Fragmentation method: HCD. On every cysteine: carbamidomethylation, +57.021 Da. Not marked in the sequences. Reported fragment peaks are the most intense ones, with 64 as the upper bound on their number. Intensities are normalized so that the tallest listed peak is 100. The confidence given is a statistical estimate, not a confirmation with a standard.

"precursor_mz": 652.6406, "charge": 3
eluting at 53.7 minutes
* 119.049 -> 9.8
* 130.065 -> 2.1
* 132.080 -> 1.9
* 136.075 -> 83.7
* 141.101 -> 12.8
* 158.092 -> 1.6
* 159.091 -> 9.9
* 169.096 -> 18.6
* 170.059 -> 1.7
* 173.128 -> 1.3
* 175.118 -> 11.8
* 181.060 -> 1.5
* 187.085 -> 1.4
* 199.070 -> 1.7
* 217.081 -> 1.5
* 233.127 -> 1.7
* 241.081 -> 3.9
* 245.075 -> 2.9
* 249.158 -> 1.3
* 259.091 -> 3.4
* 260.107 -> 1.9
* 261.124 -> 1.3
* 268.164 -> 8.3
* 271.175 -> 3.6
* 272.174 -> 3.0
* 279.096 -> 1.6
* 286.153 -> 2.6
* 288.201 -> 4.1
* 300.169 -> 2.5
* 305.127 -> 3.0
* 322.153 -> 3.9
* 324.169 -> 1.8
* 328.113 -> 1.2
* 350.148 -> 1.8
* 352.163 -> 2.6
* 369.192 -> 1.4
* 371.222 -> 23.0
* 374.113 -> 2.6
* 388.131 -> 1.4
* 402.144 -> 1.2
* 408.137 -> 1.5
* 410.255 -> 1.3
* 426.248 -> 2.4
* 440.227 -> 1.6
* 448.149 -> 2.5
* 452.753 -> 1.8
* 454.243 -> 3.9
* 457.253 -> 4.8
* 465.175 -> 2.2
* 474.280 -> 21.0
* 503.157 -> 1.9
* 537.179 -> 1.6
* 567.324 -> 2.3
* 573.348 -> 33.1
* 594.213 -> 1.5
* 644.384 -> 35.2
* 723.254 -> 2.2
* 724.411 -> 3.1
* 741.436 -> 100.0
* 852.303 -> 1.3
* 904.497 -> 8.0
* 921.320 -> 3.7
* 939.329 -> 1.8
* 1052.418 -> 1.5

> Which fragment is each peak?
175.12 y(1)
288.20 y(2)
474.28 y(3)
573.35 y(4)
644.38 y(5)
741.44 y(6)
371.22 y(6)++
904.50 y(7)
452.75 y(7)++
350.15 b(2)
465.18 b(3)
594.21 b(4)
723.25 b(5)
852.30 b(6)
939.33 b(7)
1052.42 b(8)
158.09 y(1)-NH3
271.18 y(2)-NH3
457.25 y(3)-NH3
724.41 y(6)-NH3
921.32 b(7)-H2O
322.15 a(2)
141.10 internal PA-CO
169.10 internal PA
199.07 internal ES-H2O
217.08 internal ES
233.13 internal YP-CO
241.08 internal EE-H2O
245.08 internal DE
259.09 internal EE
261.12 internal YP
268.16 internal PAV
272.17 internal WL-CO
279.10 internal YD
286.15 internal VW
300.17 internal WL
388.13 internal EEE
408.14 internal YDE
454.24 internal PAVW
503.16 internal DEEE
537.18 internal YDEE
567.32 internal PAVWL
136.08 Imm-Y
159.09 Imm-W

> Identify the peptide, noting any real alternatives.
#1 WYDEEESLYPAVWLR - firm